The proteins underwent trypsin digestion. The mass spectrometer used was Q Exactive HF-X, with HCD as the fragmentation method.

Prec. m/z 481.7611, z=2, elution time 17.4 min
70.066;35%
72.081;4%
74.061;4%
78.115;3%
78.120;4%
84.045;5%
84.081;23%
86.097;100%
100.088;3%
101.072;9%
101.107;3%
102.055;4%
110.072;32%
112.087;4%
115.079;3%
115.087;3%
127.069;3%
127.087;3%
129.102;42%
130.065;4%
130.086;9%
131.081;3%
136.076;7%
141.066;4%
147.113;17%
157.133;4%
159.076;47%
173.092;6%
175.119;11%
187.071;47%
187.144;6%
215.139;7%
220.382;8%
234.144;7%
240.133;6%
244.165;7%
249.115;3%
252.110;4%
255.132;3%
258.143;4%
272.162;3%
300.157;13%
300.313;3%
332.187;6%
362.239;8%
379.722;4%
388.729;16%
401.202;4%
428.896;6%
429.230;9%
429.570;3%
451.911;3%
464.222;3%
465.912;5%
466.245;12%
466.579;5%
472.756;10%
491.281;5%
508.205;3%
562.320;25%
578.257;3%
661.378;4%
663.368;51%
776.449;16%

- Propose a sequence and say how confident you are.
  DALTAEKSK
Conf.: 99%

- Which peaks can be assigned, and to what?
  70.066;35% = ?
72.081;4% = ?
74.061;4% = immonium T
78.115;3% = ?
78.120;4% = ?
84.045;5% = immonium E-H2O
84.081;23% = immonium K-NH3
86.097;100% = immonium L/I
100.088;3% = ?
101.072;9% = ?
101.107;3% = immonium K
102.055;4% = immonium E
110.072;32% = ?
112.087;4% = ?
115.079;3% = ?
115.087;3% = ?
127.069;3% = ?
127.087;3% = ?
129.102;42% = y1-H2O
130.065;4% = ?
130.086;9% = y1-NH3
131.081;3% = ?
136.076;7% = ?
141.066;4% = ?
147.113;17% = y1
157.133;4% = ?
159.076;47% = a2
173.092;6% = int TA
175.119;11% = ?
187.071;47% = b2
187.144;6% = int LT-CO
215.139;7% = int LT
220.382;8% = ?
234.144;7% = y2
240.133;6% = int EK-H2O
244.165;7% = ?
249.115;3% = ?
252.110;4% = ?
255.132;3% = ?
258.143;4% = int EK
272.162;3% = a3
300.157;13% = b3
300.313;3% = ?
332.187;6% = y6 2+
362.239;8% = y3
379.722;4% = y7-H2O 2+
388.729;16% = y7 2+
401.202;4% = b4
428.896;6% = ?
429.230;9% = ?
429.570;3% = ?
451.911;3% = ?
464.222;3% = ?
465.912;5% = ?
466.245;12% = ?
466.579;5% = ?
472.756;10% = prec-H2O 2+
491.281;5% = y4
508.205;3% = ?
562.320;25% = y5
578.257;3% = ?
661.378;4% = ?
663.368;51% = y6
776.449;16% = y7

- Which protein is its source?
  Calcyclin-binding protein (CACYBP, Q9HB71), residues 27 to 35.

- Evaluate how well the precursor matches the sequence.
  Theoretical m/z 481.7613; mass error -0.4 ppm.

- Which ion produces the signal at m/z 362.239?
  Peak at m/z 362.239, assigned y3: the last 3 residues (KSK), charge 1+.